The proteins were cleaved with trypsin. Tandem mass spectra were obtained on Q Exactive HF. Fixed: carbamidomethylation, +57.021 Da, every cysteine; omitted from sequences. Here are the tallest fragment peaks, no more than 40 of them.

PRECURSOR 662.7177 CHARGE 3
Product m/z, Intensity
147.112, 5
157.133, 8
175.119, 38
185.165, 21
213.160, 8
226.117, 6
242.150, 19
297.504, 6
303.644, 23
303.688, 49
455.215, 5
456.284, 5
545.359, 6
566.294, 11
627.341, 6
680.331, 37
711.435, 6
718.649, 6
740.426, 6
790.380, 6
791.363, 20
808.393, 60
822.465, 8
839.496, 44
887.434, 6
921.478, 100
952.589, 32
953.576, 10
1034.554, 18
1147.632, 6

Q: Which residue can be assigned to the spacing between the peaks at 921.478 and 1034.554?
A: Delta = 113.076; match: leucine or isoleucine (L/I) (residue mass 113.084).

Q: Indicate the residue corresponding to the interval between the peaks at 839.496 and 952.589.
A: The spacing comes out at 113.093. That corresponds to leucine or isoleucine (L/I), residue mass 113.084.

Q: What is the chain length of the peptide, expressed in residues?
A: 17 residues.

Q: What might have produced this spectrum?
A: VIDKLAAQLILQNYLDR
Probability correct: 99%

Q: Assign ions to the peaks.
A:
175.119,y1
185.165,a2
213.160,b2
242.150,int QL
456.284,b4
566.294,y4
680.331,y5
711.435,b7
790.380,y6-H2O
791.363,y6-NH3
808.393,y6
822.465,b8-NH3
839.496,b8
921.478,y7
952.589,b9
1034.554,y8
1147.632,y9

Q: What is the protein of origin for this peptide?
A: Putative pre-16S rRNA nuclease (SMU_2078c, Q8DRX8), residues 121 to 137.

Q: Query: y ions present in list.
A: y1, y4, y5, y6, y7, y8 and y9.

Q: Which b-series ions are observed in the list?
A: b2, b4, b7, b8 and b9.

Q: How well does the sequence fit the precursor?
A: Computed m/z 662.7176, giving +0.2 ppm error.